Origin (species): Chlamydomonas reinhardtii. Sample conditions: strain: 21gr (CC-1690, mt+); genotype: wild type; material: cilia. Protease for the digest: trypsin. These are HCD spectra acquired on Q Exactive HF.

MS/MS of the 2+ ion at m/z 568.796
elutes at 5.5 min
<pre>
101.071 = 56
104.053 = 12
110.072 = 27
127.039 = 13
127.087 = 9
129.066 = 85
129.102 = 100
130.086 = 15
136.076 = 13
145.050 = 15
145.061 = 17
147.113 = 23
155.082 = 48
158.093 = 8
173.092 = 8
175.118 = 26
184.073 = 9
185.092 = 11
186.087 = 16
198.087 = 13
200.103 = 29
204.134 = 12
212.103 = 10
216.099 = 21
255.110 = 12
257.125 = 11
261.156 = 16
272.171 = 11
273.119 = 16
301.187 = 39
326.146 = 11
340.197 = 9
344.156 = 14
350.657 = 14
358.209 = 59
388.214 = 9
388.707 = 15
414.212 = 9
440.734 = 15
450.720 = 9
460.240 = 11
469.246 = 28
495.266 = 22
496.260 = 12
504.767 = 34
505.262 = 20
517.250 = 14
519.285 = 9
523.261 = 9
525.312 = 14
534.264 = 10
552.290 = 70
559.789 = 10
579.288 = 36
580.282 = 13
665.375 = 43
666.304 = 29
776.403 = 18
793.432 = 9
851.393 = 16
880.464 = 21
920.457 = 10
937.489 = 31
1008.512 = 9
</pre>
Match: GAAGSQLGHGPGK
Match probability: 99%
Modified residues: none; Elemental formula: C47H77N17O16; Share of listed intensity explained: 72%; Bonds covered: 11 of 12; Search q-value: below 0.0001; Species: Chlamydomonas reinhardtii; Measured neutral mass: 1135.577 Da; Residues whose order the peaks leave open: G1-A2
Labelled peaks: 147.113 is y1; 204.134 is y2; 301.187 is y3; 358.209 is y4; 495.266 is y5; 552.290 is y6; 665.375 is y7; 793.432 is y8; 880.464 is y9; 440.734 is y9(2+); 937.489 is y10; 469.246 is y10(2+); 1008.512 is y11; 504.767 is y11(2+); 129.066 is b2; 200.103 is b3; 257.125 is b4; 344.156 is b5; 129.102 is y1-18; 130.086 is y1-17; 340.197 is y4-18; 776.403 is y8-17; 388.707 is y8-17(2+); 920.457 is y10-17; 460.240 is y10-18(2+); 326.146 is b5-18; 101.071 is a2; 559.789 is parent-18(2+); 127.087 is int GP-28; 145.061 is int GS; 155.082 is int GP; 198.087 is int SQ-18; 212.103 is int GPG; 216.099 is int SQ; 255.110 is int GSQ-18; 273.119 is int GSQ; 110.072 is imm. H